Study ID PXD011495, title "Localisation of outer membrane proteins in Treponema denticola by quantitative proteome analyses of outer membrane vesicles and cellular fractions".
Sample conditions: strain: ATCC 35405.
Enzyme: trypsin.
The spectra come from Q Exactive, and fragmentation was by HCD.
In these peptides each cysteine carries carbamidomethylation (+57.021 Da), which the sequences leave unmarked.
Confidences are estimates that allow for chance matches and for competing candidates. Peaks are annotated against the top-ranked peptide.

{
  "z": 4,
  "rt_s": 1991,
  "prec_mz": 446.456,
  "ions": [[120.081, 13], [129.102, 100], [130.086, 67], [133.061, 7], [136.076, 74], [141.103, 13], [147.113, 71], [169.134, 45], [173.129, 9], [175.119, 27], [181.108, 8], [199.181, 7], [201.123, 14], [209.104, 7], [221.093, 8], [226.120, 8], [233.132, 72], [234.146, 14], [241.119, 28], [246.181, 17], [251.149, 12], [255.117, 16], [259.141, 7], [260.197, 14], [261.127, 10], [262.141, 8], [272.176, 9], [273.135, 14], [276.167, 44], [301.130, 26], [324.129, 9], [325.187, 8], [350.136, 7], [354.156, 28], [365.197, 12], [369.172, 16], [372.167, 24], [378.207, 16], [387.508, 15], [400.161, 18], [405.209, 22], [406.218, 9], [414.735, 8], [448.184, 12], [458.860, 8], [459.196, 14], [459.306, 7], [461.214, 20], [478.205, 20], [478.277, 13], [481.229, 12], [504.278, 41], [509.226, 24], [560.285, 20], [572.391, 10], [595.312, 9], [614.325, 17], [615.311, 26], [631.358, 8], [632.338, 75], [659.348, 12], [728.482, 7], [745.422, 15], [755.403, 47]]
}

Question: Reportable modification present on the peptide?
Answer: Modifications to report: none.

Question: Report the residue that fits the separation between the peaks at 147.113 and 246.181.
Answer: Gap: 99.068 | Match: valine (V) | Residue mass: 99.068

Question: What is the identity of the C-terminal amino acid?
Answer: K = lysine.

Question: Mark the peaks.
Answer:
| m/z | ion |
|---|---|
| 147.113 | y1 |
| 246.181 | y2 |
| 595.312 | y5 |
| 301.130 | b2 |
| 372.167 | b3 |
| 509.226 | b4 |
| 255.117 | b4^2 |
| 369.172 | b6^2 |
| 458.860 | b12^3 |
| 129.102 | y1-H2O |
| 130.086 | y1-NH3 |
| 354.156 | b3-H2O |
| 273.135 | a2 |
| 481.229 | a4 |
| 324.129 | internal HAD |
| 350.136 | internal ADY |
| 478.205 | internal PGHAD |
| 136.076 | immonium Y |

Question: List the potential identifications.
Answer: HYAHIDCPGHADYVK
Match confidence: 0.99

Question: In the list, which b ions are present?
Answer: b2, b3, b4, b6 and b12.

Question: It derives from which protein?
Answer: Elongation factor Tu (tuf, Q73PN3), residues 76 to 90.

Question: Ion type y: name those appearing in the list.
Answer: y1, y2 and y5.